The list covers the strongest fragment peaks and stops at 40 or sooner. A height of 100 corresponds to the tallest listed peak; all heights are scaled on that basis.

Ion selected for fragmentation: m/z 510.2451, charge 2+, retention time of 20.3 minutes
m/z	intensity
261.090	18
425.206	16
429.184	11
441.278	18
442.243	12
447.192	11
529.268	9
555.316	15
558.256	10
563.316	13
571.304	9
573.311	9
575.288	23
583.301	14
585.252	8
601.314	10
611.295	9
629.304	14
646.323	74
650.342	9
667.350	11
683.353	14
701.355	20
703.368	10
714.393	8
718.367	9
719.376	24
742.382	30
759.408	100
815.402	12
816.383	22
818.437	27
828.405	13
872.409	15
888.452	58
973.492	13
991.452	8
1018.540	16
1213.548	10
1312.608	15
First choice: MEIAKQNW
Posterior probability: 99%
Modified residues: none | Theoretical neutral mass: 1018.4906 Da | Precursor mass error: -14.7 ppm | Backbone bonds with an ion: 7 of 7 | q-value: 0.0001 | Protein match: Guanylate-binding protein 5 (GBP5, Q96PP8) | Protein positions: 529-536 | Measured neutral mass: 1018.476 Da | Order not fixed by the main ion series: none
Fragment annotation:
261.090	18	b2
425.206	16	?
429.184	11	y3-H2O
441.278	18	internal IAKQ
442.243	12	internal AKQN
447.192	11	y3
529.268	9	?
555.316	15	?
558.256	10	y4-NH3
563.316	13	?
571.304	9	?
573.311	9	b5
575.288	23	y4
583.301	14	?
585.252	8	?
601.314	10	?
611.295	9	?
629.304	14	y5-NH3
646.323	74	y5
650.342	9	?
667.350	11	?
683.353	14	b6-H2O
701.355	20	b6
703.368	10	?
714.393	8	?
718.367	9	?
719.376	24	?
742.382	30	y6-NH3
759.408	100	y6
815.402	12	b7
816.383	22	?
818.437	27	?
828.405	13	?
872.409	15	?
888.452	58	y7
973.492	13	?
991.452	8	?
1018.540	16	?
1213.548	10	?
1312.608	15	?

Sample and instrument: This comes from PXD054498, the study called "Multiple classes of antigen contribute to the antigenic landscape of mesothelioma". Sample organism: Homo sapiens. The sample: material: pleural effusion cells; clinical group: epithelioid malignant pleural mesothelioma; extract: HLA class I peptides (W6/32 immunoprecipitation). Protease: none. Spectra were acquired on Bruker Daltonics timsTOF series.